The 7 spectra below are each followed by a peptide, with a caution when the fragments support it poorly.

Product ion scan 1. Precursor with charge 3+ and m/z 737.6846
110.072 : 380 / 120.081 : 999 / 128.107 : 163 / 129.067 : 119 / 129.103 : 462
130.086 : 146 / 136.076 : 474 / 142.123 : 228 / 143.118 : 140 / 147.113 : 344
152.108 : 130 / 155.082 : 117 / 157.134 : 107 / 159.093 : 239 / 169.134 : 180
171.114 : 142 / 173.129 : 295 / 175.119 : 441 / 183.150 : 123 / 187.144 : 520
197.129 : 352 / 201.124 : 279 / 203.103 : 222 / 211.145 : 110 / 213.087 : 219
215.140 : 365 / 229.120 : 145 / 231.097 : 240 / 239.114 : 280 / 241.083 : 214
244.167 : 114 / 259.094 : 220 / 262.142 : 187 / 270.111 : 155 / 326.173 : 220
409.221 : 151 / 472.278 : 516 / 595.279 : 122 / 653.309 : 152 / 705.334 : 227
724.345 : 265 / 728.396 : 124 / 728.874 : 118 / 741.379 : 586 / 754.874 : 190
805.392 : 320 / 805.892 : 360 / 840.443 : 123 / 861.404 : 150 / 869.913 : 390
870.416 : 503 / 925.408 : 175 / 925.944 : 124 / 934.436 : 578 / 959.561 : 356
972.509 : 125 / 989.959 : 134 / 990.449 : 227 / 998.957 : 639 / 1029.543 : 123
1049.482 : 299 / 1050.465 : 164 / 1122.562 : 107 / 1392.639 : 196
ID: no reliable match

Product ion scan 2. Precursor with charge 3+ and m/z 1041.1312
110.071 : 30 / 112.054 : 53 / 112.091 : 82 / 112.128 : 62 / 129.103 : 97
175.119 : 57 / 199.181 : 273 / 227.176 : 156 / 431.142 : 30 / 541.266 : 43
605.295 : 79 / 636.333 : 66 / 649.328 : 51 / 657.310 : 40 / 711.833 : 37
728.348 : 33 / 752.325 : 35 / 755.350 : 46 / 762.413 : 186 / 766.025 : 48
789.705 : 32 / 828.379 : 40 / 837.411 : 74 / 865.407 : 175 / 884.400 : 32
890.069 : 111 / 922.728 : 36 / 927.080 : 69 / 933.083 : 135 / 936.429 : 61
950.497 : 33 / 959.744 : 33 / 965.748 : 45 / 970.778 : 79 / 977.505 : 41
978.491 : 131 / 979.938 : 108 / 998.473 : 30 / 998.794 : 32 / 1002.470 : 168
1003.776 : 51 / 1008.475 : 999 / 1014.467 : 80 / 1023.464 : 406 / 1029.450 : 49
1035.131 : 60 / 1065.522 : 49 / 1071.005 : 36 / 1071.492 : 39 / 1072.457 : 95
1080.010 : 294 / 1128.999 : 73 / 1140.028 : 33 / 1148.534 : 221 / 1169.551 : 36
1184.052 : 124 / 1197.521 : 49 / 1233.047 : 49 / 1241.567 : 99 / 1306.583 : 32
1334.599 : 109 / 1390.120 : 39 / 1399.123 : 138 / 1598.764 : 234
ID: LLEGEDAHLSSSQFSS[Phospho]GSQSSRDVTSSSR [tentative, 55%] / LLEGEDAHLSSSQFSSGS[Phospho]QSSRDVTSSSR [doubtful, 35%]
From protein: Keratin, type I cytoskeletal 14 (KRT14, P02533)
Fragment ions (top candidate): 175.119 -> y1, 636.333 -> y6, 541.266 -> y10(2+), 605.295 -> y11(2+), 1072.457 -> y20(2+), 1128.999 -> y21(2+), 1197.521 -> y22(2+), 1233.047 -> y23(2+), 922.728 -> y26(3+), 227.176 -> b2, 657.310 -> b6, 728.348 -> b7, 865.407 -> b8, 978.491 -> b9, 1065.522 -> b10, 711.833 -> y14-H3PO4(2+), 755.350 -> y15-H3PO4(2+), 936.429 -> y18-H3PO4(2+), 979.938 -> y19-H3PO4(2+), 1023.464 -> y20-H3PO4(2+), 1080.010 -> y21-H3PO4(2+), 1148.534 -> y22-H3PO4(2+), 1184.052 -> y23-H3PO4(2+), 1241.567 -> y24-H3PO4(2+), 1399.123 -> y27-H3PO4(2+), 199.181 -> a2, 837.411 -> a8, 950.497 -> a9, 1008.475 -> p-H3PO4(3+), 1035.131 -> p-H2O(3+), 431.142 -> internal EGED, 110.071 -> imm. H

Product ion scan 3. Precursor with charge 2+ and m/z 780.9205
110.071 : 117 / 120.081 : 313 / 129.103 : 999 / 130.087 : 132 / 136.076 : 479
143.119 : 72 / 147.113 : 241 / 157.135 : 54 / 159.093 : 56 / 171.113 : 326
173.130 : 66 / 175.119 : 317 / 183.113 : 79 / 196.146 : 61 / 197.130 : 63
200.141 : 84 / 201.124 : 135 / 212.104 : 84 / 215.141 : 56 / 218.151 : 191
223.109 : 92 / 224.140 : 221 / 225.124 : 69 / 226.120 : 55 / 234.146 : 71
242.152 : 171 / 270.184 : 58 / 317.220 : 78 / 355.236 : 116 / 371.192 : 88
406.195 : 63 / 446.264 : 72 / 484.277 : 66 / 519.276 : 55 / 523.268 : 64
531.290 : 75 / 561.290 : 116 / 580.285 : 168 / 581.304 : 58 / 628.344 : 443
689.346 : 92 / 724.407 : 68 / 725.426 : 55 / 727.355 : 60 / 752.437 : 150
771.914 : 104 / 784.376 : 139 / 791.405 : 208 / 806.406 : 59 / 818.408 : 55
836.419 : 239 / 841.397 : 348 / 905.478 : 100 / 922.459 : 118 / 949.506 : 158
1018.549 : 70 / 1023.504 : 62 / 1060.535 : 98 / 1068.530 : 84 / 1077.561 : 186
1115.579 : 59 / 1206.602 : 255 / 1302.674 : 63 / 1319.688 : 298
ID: [Acetyl]-AKLEQLFQDEVAK [fairly confident, 90%]
Elemental formula: C70H113N17O23
From protein: Plectin (PLEC, Q15149)
Residues the ladder does not order: A1-K2
Fragment ions: 147.113 -> y1, 218.151 -> y2, 317.220 -> y3, 446.264 -> y4, 561.290 -> y5, 689.346 -> y6, 836.419 -> y7, 949.506 -> y8, 1077.561 -> y9, 1206.602 -> y10, 1319.688 -> y11, 242.152 -> b2, 355.236 -> b3, 484.277 -> b4, 725.426 -> b6, 1115.579 -> b9, 129.103 -> y1-H2O, 130.087 -> y1-NH3, 200.141 -> y2-H2O, 201.124 -> y2-NH3, 818.408 -> y7-H2O, 1060.535 -> y9-NH3, 1302.674 -> y11-NH3, 224.140 -> b2-H2O, 225.124 -> b2-NH3, 771.914 -> p-H2O(2+), 371.192 -> internal LEQ, 120.081 -> imm. F

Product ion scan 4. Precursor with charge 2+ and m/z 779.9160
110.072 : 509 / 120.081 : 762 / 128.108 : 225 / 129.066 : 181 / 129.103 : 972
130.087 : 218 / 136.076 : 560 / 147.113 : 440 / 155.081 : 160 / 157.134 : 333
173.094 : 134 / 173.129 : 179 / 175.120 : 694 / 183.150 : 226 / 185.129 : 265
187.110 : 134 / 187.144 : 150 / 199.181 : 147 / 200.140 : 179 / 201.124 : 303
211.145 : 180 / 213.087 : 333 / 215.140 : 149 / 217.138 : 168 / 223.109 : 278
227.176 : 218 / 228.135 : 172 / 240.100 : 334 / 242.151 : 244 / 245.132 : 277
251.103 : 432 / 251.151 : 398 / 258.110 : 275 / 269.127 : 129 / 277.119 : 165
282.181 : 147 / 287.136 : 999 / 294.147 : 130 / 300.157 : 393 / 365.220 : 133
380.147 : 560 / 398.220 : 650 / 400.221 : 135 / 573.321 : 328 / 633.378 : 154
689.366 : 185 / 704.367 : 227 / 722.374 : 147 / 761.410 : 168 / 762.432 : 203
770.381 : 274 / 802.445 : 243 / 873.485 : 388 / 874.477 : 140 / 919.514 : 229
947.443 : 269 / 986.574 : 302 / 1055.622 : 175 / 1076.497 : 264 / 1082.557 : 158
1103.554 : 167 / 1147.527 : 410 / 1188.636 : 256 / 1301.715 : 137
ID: EQLW[Oxidation]LANEGLITR [tentative, 40%]
Fragment ions: 175.120 -> y1, 802.445 -> y7, 873.485 -> y8, 986.574 -> y9, 1188.636 -> y10, 1301.715 -> y11, 258.110 -> b2, 240.100 -> b2-H2O

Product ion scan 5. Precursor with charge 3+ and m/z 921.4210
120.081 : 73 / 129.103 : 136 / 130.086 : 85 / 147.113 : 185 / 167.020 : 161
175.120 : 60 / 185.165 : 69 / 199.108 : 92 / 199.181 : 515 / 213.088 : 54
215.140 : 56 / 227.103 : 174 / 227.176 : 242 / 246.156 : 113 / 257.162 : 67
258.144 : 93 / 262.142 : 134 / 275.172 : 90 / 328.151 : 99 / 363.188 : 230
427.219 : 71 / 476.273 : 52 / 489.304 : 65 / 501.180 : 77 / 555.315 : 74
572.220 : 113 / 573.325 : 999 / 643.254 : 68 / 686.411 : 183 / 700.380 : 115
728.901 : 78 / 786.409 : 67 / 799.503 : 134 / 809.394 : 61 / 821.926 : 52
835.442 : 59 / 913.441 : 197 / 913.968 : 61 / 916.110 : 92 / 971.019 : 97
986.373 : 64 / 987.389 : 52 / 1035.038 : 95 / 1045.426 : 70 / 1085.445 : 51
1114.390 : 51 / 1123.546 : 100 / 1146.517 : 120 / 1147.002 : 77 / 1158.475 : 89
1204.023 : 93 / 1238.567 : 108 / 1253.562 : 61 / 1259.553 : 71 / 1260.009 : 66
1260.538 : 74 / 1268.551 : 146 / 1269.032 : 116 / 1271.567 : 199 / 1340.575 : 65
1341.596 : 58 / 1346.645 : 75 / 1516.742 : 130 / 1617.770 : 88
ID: LLEDGEDFNLGDALDSSNSMQTIQK with a sodium ion in place of a proton (+21.982 Da); the site is not settled [tentative, 40%]
Fragment ions: 147.113 -> y1, 275.172 -> y2, 489.304 -> y4, 835.442 -> y7, 1123.546 -> y10, 1238.567 -> y11, 1204.023 -> y22(2+), 1268.551 -> y23(2+), 227.176 -> b2, 1340.575 -> b12, 129.103 -> y1-H2O, 130.086 -> y1-NH3, 257.162 -> y2-H2O, 258.144 -> y2-NH3, 199.181 -> a2, 120.081 -> imm. F

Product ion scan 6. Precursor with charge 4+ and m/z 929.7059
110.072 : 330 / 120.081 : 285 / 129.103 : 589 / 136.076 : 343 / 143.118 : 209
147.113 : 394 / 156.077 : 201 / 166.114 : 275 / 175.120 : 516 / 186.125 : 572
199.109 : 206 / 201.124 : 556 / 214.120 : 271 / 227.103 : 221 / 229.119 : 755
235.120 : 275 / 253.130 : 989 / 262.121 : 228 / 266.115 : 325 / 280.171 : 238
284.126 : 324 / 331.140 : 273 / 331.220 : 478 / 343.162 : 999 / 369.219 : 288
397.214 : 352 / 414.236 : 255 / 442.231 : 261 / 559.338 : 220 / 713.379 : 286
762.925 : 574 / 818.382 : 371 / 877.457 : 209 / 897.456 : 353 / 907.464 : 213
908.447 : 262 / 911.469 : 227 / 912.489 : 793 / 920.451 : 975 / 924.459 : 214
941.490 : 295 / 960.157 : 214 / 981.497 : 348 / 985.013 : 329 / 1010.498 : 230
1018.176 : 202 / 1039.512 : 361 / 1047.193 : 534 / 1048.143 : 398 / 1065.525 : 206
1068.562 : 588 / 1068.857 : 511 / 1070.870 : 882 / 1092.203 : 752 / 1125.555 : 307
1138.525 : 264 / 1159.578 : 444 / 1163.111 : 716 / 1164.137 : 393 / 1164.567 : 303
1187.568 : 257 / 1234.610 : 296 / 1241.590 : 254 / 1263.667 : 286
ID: VENVASSSGPMRW[Dioxidation]WQSQNDVNPVSLQLDLDRR [doubtful, 15%] / VENVASSSGPMRWW[Dioxidation]QSQNDVNPVSLQLDLDRR [doubtful, 15%] / VENVASSSGPM[Dioxidation]RWWQSQNDVNPVSLQLDLDRR [doubtful, 10%]
Fragment ions (top candidate): 175.120 -> y1, 331.220 -> y2, 166.114 -> y2(2+), 559.338 -> y4, 280.171 -> y4(2+), 762.925 -> y13(2+), 877.457 -> y15(2+), 941.490 -> y16(2+), 985.013 -> y17(2+), 981.497 -> y24(3+), 1010.498 -> y25(3+), 1039.512 -> y26(3+), 1092.203 -> y28(3+), 229.119 -> b2, 343.162 -> b3, 442.231 -> b4, 201.124 -> a2, 414.236 -> a4

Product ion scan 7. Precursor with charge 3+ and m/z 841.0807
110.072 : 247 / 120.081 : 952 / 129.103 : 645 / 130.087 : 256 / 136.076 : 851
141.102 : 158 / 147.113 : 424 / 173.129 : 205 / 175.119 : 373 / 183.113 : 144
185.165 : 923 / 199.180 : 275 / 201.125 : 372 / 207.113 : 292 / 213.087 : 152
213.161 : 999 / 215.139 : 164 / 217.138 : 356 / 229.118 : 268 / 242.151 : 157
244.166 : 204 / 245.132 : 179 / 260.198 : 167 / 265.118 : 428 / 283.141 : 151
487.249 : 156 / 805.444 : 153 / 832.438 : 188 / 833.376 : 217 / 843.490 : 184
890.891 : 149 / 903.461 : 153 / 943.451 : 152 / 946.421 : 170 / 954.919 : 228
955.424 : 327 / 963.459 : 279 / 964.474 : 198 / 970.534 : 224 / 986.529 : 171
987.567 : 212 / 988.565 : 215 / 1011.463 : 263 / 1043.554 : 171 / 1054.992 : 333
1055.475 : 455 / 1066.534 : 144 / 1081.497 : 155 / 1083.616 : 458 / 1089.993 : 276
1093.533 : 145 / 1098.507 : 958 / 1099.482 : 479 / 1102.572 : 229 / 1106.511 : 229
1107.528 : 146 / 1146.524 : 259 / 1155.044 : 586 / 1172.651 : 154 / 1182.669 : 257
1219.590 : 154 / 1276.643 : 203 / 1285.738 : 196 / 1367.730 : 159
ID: VLISSLQDC[Carbamidomethyl]LHGIESKS[Formyl]YGSGSR [doubtful, 10%] / VLISSLQDC[Carbamidomethyl]LHGIES[Formyl]KSYGSGSR [doubtful, 10%] / VLISSLQDC[Carbamidomethyl]LHGIESKSYGSGS[Formyl]R [doubtful, 10%] / VLISSLQDC[Carbamidomethyl]LHGIESKSYGS[Formyl]GSR [doubtful, 10%]
Fragment ions (top candidate): 175.119 -> y1, 833.376 -> y15(2+), 890.891 -> y16(2+), 954.919 -> y17(2+), 1011.463 -> y18(2+), 1054.992 -> y19(2+), 1098.507 -> y20(2+), 1155.044 -> y21(2+), 213.161 -> b2, 946.421 -> y17-NH3(2+), 1089.993 -> y20-NH3(2+), 1146.524 -> y21-NH3(2+), 1093.533 -> b20-NH3(2+), 185.165 -> a2, 110.072 -> imm. H, 136.076 -> imm. Y, 955.424 -> y17(2+) iso1

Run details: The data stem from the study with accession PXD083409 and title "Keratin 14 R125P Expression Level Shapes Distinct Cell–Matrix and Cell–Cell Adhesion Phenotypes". The sample under study is from Homo sapiens. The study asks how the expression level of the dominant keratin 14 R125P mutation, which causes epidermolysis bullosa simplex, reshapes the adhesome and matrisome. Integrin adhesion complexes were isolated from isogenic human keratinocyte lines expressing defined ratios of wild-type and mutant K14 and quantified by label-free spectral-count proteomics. Sample details: material: integrin adhesion complexes from keratinocytes; time: 72 h culture; extract: DTBP-crosslinked integrin adhesion complex isolation, in-gel trypsin digestion. Cleaved with trypsin. Tandem mass spectra were obtained on Q Exactive HF.